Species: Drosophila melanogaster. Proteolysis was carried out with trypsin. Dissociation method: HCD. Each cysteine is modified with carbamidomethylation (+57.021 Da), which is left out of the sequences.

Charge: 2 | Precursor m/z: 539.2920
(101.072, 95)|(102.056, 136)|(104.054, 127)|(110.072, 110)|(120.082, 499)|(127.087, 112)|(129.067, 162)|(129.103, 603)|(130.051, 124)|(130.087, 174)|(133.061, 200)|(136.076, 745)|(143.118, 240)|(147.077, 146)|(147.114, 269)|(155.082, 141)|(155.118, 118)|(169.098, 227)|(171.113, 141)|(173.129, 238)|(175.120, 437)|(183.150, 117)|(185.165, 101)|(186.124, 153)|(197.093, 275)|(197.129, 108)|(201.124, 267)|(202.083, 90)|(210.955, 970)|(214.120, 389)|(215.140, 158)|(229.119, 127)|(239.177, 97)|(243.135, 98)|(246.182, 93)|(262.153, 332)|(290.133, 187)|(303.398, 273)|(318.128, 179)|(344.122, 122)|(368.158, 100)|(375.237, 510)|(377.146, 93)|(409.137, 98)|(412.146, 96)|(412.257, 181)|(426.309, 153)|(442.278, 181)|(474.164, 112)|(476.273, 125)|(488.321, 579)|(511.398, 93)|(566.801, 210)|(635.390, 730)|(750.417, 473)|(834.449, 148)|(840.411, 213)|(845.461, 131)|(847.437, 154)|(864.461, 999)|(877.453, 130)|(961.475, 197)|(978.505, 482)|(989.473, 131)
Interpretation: VNNDFLLSR
Confidence: confident, 99%
Mods: none
Calculated mass: 1076.5615 Da
Precursor mass error: +7.4 ppm
Bonds covered: 8 of 8
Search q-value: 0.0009
Observed mass: 1076.569 Da
Order not fixed by the main ion series: none
Fragment matches: 175.120 [y1], 262.153 [y2], 375.237 [y3], 488.321 [y4], 635.390 [y5], 750.417 [y6], 864.461 [y7], 978.505 [y8], 214.120 [b2], 847.437 [y7-NH3], 961.475 [y8-NH3], 197.093 [b2-NH3], 186.124 [a2], 173.129 [int(LS-CO)], 201.124 [int(LS)], 344.122 [int(NND)], 377.146 [int(NDF)], 120.082 [F immonium]